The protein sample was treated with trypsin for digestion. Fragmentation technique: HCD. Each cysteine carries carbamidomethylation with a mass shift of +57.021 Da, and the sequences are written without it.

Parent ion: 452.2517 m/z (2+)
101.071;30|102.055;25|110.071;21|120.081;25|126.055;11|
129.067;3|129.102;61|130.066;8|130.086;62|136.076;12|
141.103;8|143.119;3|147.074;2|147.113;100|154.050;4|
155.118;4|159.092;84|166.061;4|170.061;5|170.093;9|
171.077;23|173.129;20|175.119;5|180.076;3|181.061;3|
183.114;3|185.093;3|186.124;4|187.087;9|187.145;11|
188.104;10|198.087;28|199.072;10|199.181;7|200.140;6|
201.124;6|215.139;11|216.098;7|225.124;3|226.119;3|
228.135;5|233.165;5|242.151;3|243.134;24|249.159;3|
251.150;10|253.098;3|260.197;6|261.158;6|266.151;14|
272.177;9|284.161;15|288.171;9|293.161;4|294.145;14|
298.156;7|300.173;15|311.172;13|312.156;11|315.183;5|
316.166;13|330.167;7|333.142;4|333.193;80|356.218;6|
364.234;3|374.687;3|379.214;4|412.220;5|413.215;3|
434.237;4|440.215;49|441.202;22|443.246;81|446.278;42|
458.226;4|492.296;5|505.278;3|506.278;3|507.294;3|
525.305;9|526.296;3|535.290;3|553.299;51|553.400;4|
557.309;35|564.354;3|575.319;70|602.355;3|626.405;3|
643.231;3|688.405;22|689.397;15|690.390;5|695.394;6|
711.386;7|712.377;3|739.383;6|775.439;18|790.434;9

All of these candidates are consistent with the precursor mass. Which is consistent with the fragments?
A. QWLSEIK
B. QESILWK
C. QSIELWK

Best fit: C
Matched b and y ions stand at 3 for A, 5 for B and 8 for C.

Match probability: 0.99
Annotation: 101.07 [a1+]; 102.06 [imm(E)]; 129.10 [y1-H2O+]; 130.09 [y1-NH3+]; 147.11 [y1+]; 159.09 [imm(W)]; 173.13 [int. SI-CO]; 183.11 [int. SI-H2O]; 188.10 [a2+]; 198.09 [b2-H2O+]; 199.07 [b2-NH3+]; 201.12 [int. SI]; 215.14 [int. IE-CO]; 216.10 [b2+]; 225.12 [int. IE-H2O]; 243.13 [int. IE]; 272.18 [int. LW-CO]; 300.17 [int. LW]; 311.17 [b3-H2O+]; 312.16 [b3-NH3+]; 315.18 [y2-H2O+]; 316.17 [y2-NH3+]; 330.17 [int. SIE]; 333.19 [y2+]; 356.22 [int. IEL]; 379.21 [y6-H2O++]; 440.22 [b4-H2O+]; 441.20 [b4-NH3+]; 443.25 [precursor-H2O++]; 446.28 [y3+]; 458.23 [b4+]; 553.30 [b5-H2O+]; 557.31 [y4-H2O+]; 575.32 [y4+]; 688.41 [y5+]; 739.38 [b6-H2O+]; 775.44 [y6+]